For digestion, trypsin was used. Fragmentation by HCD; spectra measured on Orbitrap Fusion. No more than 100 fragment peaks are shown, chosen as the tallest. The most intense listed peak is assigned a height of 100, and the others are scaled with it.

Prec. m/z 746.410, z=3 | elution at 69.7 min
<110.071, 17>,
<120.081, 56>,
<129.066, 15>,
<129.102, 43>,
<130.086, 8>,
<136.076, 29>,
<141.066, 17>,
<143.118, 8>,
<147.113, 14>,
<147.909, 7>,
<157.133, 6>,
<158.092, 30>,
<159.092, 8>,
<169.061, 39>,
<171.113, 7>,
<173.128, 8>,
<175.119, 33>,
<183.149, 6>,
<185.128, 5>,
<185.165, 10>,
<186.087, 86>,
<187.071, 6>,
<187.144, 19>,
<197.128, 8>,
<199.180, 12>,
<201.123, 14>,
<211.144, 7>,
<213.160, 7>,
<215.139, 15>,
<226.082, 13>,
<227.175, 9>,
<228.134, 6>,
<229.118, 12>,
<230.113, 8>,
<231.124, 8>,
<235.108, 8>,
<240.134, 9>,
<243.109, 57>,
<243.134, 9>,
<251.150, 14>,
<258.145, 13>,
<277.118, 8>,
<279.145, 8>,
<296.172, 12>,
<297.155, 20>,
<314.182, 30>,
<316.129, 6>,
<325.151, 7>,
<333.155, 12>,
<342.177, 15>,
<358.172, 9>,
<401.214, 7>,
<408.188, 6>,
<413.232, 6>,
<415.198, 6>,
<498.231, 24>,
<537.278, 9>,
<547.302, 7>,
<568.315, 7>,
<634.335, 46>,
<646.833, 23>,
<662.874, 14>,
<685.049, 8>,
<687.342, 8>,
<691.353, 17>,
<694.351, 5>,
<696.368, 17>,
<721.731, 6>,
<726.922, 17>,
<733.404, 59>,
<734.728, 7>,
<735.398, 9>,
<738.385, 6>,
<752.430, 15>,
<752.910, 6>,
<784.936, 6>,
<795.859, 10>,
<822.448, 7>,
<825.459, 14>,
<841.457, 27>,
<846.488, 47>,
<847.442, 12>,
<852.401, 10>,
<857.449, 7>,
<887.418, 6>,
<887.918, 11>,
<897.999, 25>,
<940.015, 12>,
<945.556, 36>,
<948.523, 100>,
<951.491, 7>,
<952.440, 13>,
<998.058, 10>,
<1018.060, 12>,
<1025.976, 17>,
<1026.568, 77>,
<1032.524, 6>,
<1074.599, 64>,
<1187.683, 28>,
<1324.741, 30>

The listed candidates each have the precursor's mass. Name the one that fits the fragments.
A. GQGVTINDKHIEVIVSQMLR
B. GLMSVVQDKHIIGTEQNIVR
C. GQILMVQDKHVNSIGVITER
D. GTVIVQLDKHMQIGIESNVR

The answer is A, GQGVTINDKHIEVIVSQMLR. The b and y ion matches total 22 for A, 2 for B, 3 for C and 2 for D.

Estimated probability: 0.99
Peak labels:
y1 +R	175.12
y4 +QML	547.30
y5 +S	634.34
y6 +V	733.40
y7 +I	846.49
y8 +V	945.56
y9 +E	1074.60
y10 +I	1187.68
y11 +H	1324.74
y11^2	662.87
y12^2 +K	726.92
y14^2 +ND	841.46
y15^2 +I	898.00
y16^2 +T	948.52
y17^2 +V	998.06
y18^2 +G	1026.57
b2 +GQ	186.09
b3 +G	243.11
b4 +V	342.18
b12^2	646.83
b13^2 +V	696.37
b14^2 +I	752.91
y16-NH3^2	940.02
y18-NH3^2	1018.06
b2-NH3	169.06
b3-NH3	226.08
b4-NH3	325.15
b10-H2O	1032.52
a2	158.09
a4	314.18
int. VT-CO	173.13
int. VI-CO	185.17
int. TI-CO	187.14
int. TI-H2O	197.13
int. VT	201.12
int. VI	213.16
int. TI	215.14
int. IN	228.13
int. EV	229.12
int. GVT-H2O	240.13
int. IE	243.13
int. HI	251.15
int. GVT	258.15
int. NDK	358.17
imm(H)	110.07